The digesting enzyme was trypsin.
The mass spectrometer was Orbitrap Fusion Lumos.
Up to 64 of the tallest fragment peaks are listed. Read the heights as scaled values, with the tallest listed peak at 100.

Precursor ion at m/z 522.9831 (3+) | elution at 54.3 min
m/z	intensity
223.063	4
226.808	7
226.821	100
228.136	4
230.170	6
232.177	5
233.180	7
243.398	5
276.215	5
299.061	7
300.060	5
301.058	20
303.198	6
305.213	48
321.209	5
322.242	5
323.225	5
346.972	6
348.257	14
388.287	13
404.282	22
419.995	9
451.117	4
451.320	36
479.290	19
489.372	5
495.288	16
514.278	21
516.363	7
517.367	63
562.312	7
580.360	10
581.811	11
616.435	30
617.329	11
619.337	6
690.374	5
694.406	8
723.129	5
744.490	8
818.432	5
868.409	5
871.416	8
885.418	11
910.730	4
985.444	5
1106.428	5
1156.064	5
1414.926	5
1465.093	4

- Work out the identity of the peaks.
  451.320 y1; 580.360 y2; 694.406 y3; 404.282 b1; 517.367 b2; 616.435 b3; 744.490 b4; 489.372 a2; 305.213 whole tag

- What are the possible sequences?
  (+304.21)-VLVQENEK(+304.21), probability 99%